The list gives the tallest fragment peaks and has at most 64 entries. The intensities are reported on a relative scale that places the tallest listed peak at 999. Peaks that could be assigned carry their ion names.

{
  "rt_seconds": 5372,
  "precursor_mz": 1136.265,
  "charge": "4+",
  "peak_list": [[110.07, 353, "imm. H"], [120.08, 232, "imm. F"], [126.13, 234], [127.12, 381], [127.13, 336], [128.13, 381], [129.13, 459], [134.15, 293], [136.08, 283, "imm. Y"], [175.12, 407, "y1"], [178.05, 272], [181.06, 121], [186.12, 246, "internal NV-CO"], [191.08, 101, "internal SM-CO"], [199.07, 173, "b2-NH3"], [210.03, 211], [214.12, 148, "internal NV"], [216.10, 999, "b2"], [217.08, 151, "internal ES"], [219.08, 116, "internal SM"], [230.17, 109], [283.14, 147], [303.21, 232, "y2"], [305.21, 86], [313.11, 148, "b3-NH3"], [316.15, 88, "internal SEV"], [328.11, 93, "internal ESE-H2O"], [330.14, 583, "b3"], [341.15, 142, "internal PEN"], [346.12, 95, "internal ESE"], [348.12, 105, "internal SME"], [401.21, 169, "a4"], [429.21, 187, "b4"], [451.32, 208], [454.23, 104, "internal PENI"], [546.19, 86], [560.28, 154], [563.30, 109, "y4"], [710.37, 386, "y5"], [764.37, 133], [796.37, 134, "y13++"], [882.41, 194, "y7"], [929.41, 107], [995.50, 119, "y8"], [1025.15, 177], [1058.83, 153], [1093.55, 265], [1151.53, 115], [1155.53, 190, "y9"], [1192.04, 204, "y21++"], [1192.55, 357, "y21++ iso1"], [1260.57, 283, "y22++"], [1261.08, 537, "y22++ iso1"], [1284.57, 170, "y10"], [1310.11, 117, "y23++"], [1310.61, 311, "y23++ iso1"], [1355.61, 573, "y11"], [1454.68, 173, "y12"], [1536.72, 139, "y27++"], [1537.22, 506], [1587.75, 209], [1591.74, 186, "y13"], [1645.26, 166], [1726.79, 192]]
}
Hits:
1. SQNVSMESEVYDTPENIVHGSGSQLFDHVAEC[+57.0215]LGDFMEKR | 90%
Elemental formula: C192H293N53O69S3 | Bond coverage: 18 of 39 | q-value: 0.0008 | Source protein: Hexokinase-1 (Hk1, P17710) | Location: 158-197 | Order not shown by the fragments: S1-Q2, S5-T13, P14-I17, G20-D27, G34-D35, M37-E38

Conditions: Species in the dataset: Acyrthosiphon pisum and Mus musculus. The digestion used trypsin. Peptides were fragmented with HCD.